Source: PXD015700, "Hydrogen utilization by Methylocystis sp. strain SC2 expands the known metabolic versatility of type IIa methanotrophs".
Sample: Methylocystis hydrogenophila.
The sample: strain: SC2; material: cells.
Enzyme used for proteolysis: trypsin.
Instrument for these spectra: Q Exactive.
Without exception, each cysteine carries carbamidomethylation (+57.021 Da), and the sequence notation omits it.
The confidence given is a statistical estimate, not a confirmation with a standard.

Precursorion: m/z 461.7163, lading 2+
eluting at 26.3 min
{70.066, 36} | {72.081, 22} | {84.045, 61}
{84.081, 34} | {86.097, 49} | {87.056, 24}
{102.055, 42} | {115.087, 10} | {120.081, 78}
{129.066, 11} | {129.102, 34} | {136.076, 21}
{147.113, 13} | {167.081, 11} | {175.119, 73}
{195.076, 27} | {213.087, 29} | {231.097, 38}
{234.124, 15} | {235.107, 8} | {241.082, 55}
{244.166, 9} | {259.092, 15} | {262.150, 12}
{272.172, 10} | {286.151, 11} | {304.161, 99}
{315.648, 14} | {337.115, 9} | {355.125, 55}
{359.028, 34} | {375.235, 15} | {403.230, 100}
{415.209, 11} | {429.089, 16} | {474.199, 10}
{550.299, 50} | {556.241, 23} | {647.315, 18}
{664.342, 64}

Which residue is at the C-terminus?
R (arginine).

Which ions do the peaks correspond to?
[(175.12, "y1 +R"), (304.16, "y2 +E"), (403.23, "y3 +V"), (550.30, "y4 +F"), (664.34, "y5 +N"), (259.09, "b2 +EE"), (286.15, "y2-H2O"), (647.32, "y5-NH3"), (241.08, "b2-H2O"), (355.13, "b3-H2O"), (102.06, "a1"), (231.10, "a2"), (72.08, "imm V"), (84.05, "imm E-H2O"), (87.06, "imm N"), (120.08, "imm F")]

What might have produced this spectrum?
EENFVER - secure

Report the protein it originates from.
Quinone oxidoreductase (F7D13_15005, A0ABX6EKC2, Methylocystis rosea), residues 192 to 198 (not unique: other genes encoding it, 1).

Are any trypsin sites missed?
Zero.

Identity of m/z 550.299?
m/z 550.299 is y4: the last 4 residues (FVER), charge 1+.